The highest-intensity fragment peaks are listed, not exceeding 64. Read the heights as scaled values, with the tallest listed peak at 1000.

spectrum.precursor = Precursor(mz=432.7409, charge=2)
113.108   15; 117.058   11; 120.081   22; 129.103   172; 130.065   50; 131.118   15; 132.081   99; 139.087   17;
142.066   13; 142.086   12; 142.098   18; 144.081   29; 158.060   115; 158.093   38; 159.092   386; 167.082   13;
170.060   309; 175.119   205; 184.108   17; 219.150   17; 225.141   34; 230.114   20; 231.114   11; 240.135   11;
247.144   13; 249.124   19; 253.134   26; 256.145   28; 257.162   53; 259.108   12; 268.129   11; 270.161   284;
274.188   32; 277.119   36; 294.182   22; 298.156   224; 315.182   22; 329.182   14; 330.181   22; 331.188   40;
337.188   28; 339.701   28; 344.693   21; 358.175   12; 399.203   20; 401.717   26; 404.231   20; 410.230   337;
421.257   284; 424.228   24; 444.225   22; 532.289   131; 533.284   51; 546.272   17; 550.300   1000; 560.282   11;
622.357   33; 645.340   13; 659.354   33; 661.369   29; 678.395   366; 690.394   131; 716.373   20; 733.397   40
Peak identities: 175.119: y1 +R, 274.188: y2 +V, 421.257: y3 +F, 550.300: y4 +E, 678.395: y5 +K, 339.701: y5++, 315.182: b2 +WK, 444.225: b3 +E, 158.093: y1-NH3, 257.162: y2-NH3, 404.231: y3-NH3, 532.289: y4-H2O, 661.369: y5-NH3, 331.188: y5-NH3++, 298.156: b2-NH3, 424.228: prec-NH3++, 219.150: int(FV-CO), 247.144: int(FV), 249.124: int(EF-CO), 259.108: int(EF-H2O), 277.119: int(EF), 120.081: Imm-F, 159.092: Imm-W
Assignment: WKEFVR
ID confidence: 98%
PTMs: none | Theoretical neutral mass: 863.4654 Da | Error: +2.2 ppm | Explained intensity: 58% | Precursor neutral mass: 863.467 Da | Order taken from the database: none

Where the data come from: Sample source (organism): Homo sapiens. Digestion protease: trypsin. Fragmentation by HCD.